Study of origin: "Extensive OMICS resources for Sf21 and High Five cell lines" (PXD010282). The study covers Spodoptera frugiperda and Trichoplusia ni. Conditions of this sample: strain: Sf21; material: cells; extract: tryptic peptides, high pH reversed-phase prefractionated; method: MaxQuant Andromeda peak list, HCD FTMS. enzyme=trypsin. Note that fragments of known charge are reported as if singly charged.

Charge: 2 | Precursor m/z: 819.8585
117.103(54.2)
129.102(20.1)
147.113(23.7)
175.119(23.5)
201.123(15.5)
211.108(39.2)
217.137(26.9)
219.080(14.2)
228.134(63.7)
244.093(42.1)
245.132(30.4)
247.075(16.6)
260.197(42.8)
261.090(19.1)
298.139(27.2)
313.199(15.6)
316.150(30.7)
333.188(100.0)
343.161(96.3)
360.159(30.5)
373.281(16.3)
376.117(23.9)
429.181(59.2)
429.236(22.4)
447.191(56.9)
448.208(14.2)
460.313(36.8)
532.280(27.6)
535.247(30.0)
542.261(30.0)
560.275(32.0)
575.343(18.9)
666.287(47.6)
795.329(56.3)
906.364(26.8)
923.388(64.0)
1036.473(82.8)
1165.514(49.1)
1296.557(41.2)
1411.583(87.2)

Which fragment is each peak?
175.119 → y1
211.108 → b2-NH3
219.080 → int MS
228.134 → b2
244.093 → int QD
247.075 → int DM
261.090 → int ME
333.188 → y3
343.161 → b3
376.117 → int DME
535.247 → y5
666.287 → y6
795.329 → y7
906.364 → y8-NH3
923.388 → y8
1036.473 → y9
1165.514 → y10
1296.557 → y11
1411.583 → y12

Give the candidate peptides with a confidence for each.
- VQDMELQEMSDTGR | 99%

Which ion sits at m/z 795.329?
Ion y7 is the peak at m/z 795.329: the last 7 residues (EMSDTGR), charge 1+.

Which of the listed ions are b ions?
b2 and b3.

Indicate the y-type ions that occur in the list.
y1, y3, y5, y6, y7, y8, y9, y10, y11 and y12.